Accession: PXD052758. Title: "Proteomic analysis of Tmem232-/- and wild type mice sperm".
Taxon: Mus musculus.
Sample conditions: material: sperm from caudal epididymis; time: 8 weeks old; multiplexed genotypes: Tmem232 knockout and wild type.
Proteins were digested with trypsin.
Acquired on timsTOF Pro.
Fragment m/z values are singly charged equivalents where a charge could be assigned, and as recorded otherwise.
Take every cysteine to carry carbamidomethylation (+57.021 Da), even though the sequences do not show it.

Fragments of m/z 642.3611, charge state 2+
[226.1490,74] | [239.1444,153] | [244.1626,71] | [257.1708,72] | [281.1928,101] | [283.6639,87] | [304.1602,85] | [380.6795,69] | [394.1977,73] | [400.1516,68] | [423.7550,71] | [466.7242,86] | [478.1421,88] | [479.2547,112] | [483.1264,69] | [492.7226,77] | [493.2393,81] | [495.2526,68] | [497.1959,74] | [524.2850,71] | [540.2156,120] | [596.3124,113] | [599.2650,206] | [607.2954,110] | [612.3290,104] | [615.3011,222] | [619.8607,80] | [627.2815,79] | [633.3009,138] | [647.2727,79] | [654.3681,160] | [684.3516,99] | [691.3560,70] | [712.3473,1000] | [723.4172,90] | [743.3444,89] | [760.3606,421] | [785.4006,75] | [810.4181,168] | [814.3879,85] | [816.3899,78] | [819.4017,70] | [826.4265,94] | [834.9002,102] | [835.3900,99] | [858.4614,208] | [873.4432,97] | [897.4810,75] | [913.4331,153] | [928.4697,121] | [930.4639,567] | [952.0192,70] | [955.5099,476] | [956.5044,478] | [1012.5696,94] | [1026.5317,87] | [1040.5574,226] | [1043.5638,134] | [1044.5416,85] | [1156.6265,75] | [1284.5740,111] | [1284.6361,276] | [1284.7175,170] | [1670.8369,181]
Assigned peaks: y2 at 244.1626; b6 at 654.3681; b7 at 814.3879; y7 at 858.4614; y8 at 955.5099; a9 at 1012.5696; b9 at 1040.5574
Peptide: KSLPPMCILPK (highly likely)
Theoretical neutral mass: 1282.7141 Da
Explained intensity: 14%
Backbone bonds with an ion: 5 of 10
Precursor neutral mass: 1282.708 Da
Order not fixed by the main ion series: K1-L3, P5-M6, P10-K11